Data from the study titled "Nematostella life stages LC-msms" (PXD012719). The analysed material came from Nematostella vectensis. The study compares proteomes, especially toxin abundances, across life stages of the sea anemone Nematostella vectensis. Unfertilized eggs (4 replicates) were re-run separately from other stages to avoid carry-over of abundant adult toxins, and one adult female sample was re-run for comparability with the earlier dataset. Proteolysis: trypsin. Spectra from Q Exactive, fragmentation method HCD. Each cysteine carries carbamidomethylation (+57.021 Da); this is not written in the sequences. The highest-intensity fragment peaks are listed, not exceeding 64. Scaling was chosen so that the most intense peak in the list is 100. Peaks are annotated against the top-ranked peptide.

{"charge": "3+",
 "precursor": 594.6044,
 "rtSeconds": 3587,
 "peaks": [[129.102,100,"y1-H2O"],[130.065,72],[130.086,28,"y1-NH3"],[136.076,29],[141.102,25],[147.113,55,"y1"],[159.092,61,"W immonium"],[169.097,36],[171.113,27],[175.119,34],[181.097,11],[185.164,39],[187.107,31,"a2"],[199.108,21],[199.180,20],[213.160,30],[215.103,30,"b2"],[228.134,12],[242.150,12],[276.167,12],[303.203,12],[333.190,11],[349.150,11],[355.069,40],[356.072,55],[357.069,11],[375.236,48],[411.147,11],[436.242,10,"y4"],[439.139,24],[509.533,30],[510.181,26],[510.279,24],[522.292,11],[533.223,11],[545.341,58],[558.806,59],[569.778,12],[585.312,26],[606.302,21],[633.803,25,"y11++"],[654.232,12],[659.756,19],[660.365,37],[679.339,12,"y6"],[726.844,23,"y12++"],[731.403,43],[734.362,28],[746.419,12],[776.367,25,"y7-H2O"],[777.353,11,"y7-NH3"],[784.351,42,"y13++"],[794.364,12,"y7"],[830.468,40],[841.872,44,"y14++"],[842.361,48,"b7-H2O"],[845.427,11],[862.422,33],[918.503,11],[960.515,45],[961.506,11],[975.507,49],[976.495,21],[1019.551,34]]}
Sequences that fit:
1) VDDWESKQDGWSTTK [99%]
Monoisotopic mass: 1780.7904 Da; Mass error: +0.5 ppm; Share of listed intensity explained: 30%; Backbone bonds with an ion: 8 of 14; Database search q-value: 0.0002; Protein's organism: Nematostella vectensis; Precursor neutral mass: 1780.791 Da; Residues the ladder does not order: E5-Q8, G10-W11, S12-T14